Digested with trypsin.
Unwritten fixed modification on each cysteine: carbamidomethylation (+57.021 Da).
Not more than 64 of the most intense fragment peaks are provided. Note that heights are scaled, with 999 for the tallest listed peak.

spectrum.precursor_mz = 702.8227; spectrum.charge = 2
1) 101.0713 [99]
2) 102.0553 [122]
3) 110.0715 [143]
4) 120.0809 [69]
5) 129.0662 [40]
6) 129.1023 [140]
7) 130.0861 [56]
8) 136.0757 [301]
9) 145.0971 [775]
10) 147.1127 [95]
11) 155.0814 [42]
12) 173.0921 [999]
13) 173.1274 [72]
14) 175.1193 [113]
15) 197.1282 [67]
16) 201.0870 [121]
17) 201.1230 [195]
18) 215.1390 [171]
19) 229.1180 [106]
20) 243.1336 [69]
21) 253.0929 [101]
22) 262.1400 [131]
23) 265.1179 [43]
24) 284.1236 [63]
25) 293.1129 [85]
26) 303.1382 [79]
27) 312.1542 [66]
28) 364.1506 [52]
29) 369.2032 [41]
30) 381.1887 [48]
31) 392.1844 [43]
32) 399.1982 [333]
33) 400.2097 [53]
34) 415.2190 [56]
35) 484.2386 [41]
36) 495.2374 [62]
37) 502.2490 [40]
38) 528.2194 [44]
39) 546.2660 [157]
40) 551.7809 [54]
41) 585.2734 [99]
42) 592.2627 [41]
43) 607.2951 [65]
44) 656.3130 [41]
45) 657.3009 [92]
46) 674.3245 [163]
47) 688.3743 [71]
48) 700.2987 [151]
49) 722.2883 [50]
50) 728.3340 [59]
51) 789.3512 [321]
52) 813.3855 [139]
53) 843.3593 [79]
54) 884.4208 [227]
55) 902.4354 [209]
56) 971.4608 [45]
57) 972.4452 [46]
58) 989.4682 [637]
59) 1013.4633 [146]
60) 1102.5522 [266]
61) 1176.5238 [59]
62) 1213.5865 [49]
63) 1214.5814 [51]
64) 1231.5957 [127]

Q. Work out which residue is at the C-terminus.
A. Arginine, i.e. R.

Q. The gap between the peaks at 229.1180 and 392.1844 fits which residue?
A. The spacing of 163.0664 matches tyrosine (Y), whose residue mass is 163.0633.

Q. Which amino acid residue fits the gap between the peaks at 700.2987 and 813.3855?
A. It works out to 113.0868, which fits leucine or isoleucine (L/I) (residue mass 113.0841).

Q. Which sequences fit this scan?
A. DLYEAIDSEGHR [very strong]

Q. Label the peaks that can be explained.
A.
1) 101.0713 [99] n/a
2) 102.0553 [122] immonium E
3) 110.0715 [143] immonium H
4) 120.0809 [69] n/a
5) 129.0662 [40] n/a
6) 129.1023 [140] n/a
7) 130.0861 [56] n/a
8) 136.0757 [301] immonium Y
9) 145.0971 [775] n/a
10) 147.1127 [95] n/a
11) 155.0814 [42] n/a
12) 173.0921 [999] n/a
13) 173.1274 [72] n/a
14) 175.1193 [113] y1
15) 197.1282 [67] n/a
16) 201.0870 [121] n/a
17) 201.1230 [195] a2
18) 215.1390 [171] n/a
19) 229.1180 [106] b2
20) 243.1336 [69] n/a
21) 253.0929 [101] n/a
22) 262.1400 [131] n/a
23) 265.1179 [43] n/a
24) 284.1236 [63] n/a
25) 293.1129 [85] n/a
26) 303.1382 [79] n/a
27) 312.1542 [66] n/a
28) 364.1506 [52] internal-YEA
29) 369.2032 [41] y3
30) 381.1887 [48] n/a
31) 392.1844 [43] b3
32) 399.1982 [333] n/a
33) 400.2097 [53] n/a
34) 415.2190 [56] n/a
35) 484.2386 [41] n/a
36) 495.2374 [62] n/a
37) 502.2490 [40] n/a
38) 528.2194 [44] n/a
39) 546.2660 [157] n/a
40) 551.7809 [54] n/a
41) 585.2734 [99] y5
42) 592.2627 [41] b5
43) 607.2951 [65] n/a
44) 656.3130 [41] n/a
45) 657.3009 [92] n/a
46) 674.3245 [163] n/a
47) 688.3743 [71] n/a
48) 700.2987 [151] y6
49) 722.2883 [50] n/a
50) 728.3340 [59] n/a
51) 789.3512 [321] n/a
52) 813.3855 [139] y7
53) 843.3593 [79] n/a
54) 884.4208 [227] y8
55) 902.4354 [209] n/a
56) 971.4608 [45] n/a
57) 972.4452 [46] n/a
58) 989.4682 [637] n/a
59) 1013.4633 [146] y9
60) 1102.5522 [266] n/a
61) 1176.5238 [59] y10
62) 1213.5865 [49] n/a
63) 1214.5814 [51] n/a
64) 1231.5957 [127] n/a
Likely co-fragmented peptide: TAELSLDQFHDK/2 at m/z 702.34, with 147.1127 is y1 | 173.0921 is b2 | 262.1400 is y2 | 399.1982 is y3 | 415.2190 is b4 | 502.2490 is b5 | 546.2660 is y4 | 674.3245 is y5 | 789.3512 is y6 | 902.4354 is y7 | 989.4682 is y8 | 1102.5522 is y9 | 1231.5957 is y10